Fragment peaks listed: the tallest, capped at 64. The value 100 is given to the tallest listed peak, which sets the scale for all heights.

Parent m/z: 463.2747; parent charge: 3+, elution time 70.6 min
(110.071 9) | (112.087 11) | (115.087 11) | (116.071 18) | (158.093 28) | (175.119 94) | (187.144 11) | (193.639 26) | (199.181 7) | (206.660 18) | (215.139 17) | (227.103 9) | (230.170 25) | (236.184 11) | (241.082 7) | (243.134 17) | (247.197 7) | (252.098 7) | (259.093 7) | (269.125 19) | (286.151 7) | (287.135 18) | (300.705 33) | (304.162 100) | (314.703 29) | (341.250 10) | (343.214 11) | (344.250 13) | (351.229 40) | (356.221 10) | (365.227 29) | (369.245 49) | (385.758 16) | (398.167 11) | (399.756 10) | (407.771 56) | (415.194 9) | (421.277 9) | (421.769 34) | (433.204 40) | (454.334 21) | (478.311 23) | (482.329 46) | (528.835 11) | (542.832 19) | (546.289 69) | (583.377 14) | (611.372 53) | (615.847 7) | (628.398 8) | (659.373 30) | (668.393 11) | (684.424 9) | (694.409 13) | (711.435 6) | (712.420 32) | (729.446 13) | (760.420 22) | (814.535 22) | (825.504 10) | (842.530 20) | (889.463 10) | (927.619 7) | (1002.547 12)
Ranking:
- [+229.1629]-RLETLLEER (0.99)
Modified residues: a TMT 6/10/11-plex tag on the N-terminus | Formula: C57[13C]4H107N16[15N]O19 | Error: -0.8 ppm | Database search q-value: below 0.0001 | Protein: Glutamate receptor ionotropic, NMDA 1 (Grin1, P35438) | Species: Mus musculus | Stretches of unproven order: none
Fragment ions:
112.087  immonium R-NH3
158.093  y1-NH3
175.119  y1
187.144  TL-CO internal
193.639  b1 2+
215.139  TL internal
230.170  whole tag
241.082  EE-H2O internal
243.134  LE internal
259.093  EE internal
286.151  y2-H2O
287.135  y2-NH3
304.162  y2
314.703  b3 2+
356.221  b4-H2O 2+
365.227  b4 2+
415.194  y3-H2O
421.769  b5 2+
433.204  y3
478.311  b6 2+
482.329  b2-NH3
542.832  b7 2+
546.289  y4
611.372  b3-NH3
628.398  b3
659.373  y5
694.409  p 2+
711.435  b4-H2O
712.420  b4-NH3
729.446  b4
760.420  y6
814.535  a5
825.504  b5-NH3
842.530  b5
889.463  y7
1002.547  y8

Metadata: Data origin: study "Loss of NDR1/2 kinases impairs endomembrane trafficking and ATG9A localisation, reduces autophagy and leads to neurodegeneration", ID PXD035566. The sample analysed here came from Mus musculus. The sample: strain: C57BL/6J background; material: hippocampus; time: postnatal day 20; extract: total proteome (phospho-enrichment flow-through), high-pH reversed-phase fraction; tmt mix: 5 control and 5 Ndr1/2 double knockout hippocampi; fraction: high-pH fraction 4. Enzyme: trypsin. Spectra were acquired by HCD fragmentation; the instrument was Orbitrap Eclipse.